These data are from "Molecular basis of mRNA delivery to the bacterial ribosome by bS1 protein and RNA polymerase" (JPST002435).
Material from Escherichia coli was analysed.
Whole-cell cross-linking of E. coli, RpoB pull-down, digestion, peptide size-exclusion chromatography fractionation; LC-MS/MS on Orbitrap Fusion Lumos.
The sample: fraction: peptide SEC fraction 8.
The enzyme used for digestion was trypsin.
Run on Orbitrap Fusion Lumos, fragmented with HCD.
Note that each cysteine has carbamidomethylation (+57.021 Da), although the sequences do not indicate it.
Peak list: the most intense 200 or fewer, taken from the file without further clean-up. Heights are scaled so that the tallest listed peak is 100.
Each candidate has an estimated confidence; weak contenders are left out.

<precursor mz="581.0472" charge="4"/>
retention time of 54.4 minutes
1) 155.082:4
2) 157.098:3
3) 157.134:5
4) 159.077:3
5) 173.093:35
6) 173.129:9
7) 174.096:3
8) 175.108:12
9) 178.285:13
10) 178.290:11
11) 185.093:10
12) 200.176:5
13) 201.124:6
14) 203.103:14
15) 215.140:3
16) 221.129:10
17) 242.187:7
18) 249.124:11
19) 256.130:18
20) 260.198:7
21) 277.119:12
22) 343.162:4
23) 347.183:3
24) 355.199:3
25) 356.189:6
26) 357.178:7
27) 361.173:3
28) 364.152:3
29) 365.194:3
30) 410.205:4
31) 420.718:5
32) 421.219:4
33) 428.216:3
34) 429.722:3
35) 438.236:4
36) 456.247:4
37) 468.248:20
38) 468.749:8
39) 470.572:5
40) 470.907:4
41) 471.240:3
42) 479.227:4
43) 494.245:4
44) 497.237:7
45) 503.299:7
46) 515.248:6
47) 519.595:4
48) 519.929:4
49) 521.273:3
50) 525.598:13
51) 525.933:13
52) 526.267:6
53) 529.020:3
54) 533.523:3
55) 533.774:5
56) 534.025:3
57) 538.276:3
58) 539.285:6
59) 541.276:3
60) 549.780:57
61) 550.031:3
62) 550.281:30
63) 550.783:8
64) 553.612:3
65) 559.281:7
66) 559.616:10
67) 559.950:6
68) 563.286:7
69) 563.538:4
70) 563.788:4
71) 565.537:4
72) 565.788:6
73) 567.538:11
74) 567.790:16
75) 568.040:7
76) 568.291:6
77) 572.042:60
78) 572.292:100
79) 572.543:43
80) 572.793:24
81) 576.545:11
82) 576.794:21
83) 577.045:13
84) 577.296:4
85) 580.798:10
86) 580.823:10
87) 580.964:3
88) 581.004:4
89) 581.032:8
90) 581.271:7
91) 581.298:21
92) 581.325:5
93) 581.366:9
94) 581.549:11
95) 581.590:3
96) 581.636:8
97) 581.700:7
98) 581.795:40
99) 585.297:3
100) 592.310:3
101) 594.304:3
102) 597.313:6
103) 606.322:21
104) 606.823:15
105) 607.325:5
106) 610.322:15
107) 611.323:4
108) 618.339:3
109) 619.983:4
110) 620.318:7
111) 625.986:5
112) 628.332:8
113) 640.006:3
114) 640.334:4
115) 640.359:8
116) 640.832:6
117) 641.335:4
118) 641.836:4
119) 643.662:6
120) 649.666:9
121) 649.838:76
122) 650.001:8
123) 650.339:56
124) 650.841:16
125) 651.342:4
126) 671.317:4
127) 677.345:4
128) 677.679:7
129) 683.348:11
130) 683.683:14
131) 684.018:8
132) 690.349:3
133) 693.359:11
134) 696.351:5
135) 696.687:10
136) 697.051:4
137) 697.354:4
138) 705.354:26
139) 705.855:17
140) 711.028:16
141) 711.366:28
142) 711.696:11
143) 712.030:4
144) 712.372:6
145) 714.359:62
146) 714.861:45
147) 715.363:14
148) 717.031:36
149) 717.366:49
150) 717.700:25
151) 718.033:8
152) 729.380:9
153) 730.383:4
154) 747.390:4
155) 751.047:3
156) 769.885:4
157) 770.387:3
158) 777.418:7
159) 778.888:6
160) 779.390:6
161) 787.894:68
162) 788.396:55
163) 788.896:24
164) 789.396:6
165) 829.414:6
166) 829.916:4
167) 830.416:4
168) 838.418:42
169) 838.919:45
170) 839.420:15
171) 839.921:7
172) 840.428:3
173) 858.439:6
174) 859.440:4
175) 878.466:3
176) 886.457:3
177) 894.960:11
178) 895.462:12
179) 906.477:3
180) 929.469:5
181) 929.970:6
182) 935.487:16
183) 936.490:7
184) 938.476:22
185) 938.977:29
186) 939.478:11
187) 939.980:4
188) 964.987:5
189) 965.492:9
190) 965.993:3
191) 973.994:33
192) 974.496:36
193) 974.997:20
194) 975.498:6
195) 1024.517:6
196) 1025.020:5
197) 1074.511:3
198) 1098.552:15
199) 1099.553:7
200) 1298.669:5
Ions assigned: b2-18 at 155.082 | int. AS at 159.077 | b2 at 173.093 | int. SL-28 at 173.129 | b2 iso1 at 174.096 | int. TT-28 at 175.108 | int. TT-18 at 185.093 | int. SL at 201.124 | int. TT at 203.103 | int. LT at 215.140 | int. TF-28 at 221.129 | y2-18 at 242.187 | int. TF at 249.124 | b3-18 at 256.130 | y2 at 260.198 | int. FE at 277.119 | b4-18 at 357.178 | int. TTAS at 361.173 | int. FES at 364.152 | b5-18 at 428.216 | y8^2+ at 468.248 | y8^2+ iso1 at 468.749 | y4 at 503.299 | b6-18 at 515.248 | y13^3+ at 525.598 | y13^3+ iso1 at 525.933 | y13^3+ iso2 at 526.267 | y9^2+ at 549.780 | y9^2+ iso1 at 550.281 | y9^2+ iso2 at 550.783 | y14^3+ at 559.281 | y14^3+ iso1 at 559.616 | y14^3+ iso2 at 559.950 | y20^4+ at 563.286 | y20^4+ iso1 at 563.538 | y20^4+ iso2 at 563.788 | precursor-18^4+ at 576.545 | precursor-17^4+ at 576.794 | precursor-17^4+ iso1 at 577.045 | precursor-17^4+ iso2 at 577.296 | y10-18^2+ at 597.313 | y10^2+ at 606.322 | y10^2+ iso1 at 606.823 | y10^2+ iso2 at 607.325 | y16^3+ at 625.986 | b7-18 at 628.332 | y5 at 640.359 | y11-18^2+ at 640.832 | y11-18^2+ iso1 at 641.335 | y11-18^2+ iso2 at 641.836 | y17^3+ at 649.666 | y11^2+ at 649.838 | y17^3+ iso1 at 650.001 | y11^2+ iso1 at 650.339 | y11^2+ iso2 at 650.841 | y11^2+ iso3 at 651.342 | y18^3+ at 683.348 | y18^3+ iso1 at 683.683 | y18^3+ iso2 at 684.018 | y12-18^2+ at 705.354 | y12-18^2+ iso1 at 705.855 | y12^2+ at 714.359 | y12^2+ iso1 at 714.861 | y12^2+ iso2 at 715.363 | y19^3+ at 717.031 | y19^3+ iso1 at 717.366 | y19^3+ iso2 at 717.700 | y19^3+ iso3 at 718.033 | b8-18 at 729.380 | b8-18 iso1 at 730.383 | b8 at 747.390 | y6 at 777.418 | y13-18^2+ at 778.888 | y13-18^2+ iso1 at 779.390 | y13^2+ at 787.894 | y13^2+ iso1 at 788.396 | y13^2+ iso2 at 788.896 | y13^2+ iso3 at 789.396 | y14-18^2+ at 829.414 | y14-18^2+ iso1 at 829.916 | y14-18^2+ iso2 at 830.416 | y14^2+ at 838.418 | y14^2+ iso1 at 838.919 | y14^2+ iso2 at 839.420 | y14^2+ iso3 at 839.921 | y7 at 878.466 | y15^2+ at 894.960 | y15^2+ iso1 at 895.462 | y16-18^2+ at 929.469 | y16-18^2+ iso1 at 929.970 | y8 at 935.487 | y8 iso1 at 936.490 | y16^2+ at 938.476 | y16^2+ iso1 at 938.977 | y16^2+ iso2 at 939.478 | y16^2+ iso3 at 939.980 | y17-18^2+ at 964.987 | y17-18^2+ iso1 at 965.492 | y17-18^2+ iso2 at 965.993 | y17^2+ at 973.994 | y17^2+ iso1 at 974.496 | y17^2+ iso2 at 974.997 | y17^2+ iso3 at 975.498 | y18^2+ at 1024.517 | y18^2+ iso1 at 1025.020 | y9 at 1098.552 | y9 iso1 at 1099.553 | y11 at 1298.669
Hits:
* ATTTASLTFESLYGTHHGWLK, secure
Theoretical neutral mass: 2320.1488 Da
Error: +4.7 ppm
Explained intensity: 67%
Cleavages seen: 18 of 20
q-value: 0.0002
Residues the ladder does not order: G18-W19, L20-K21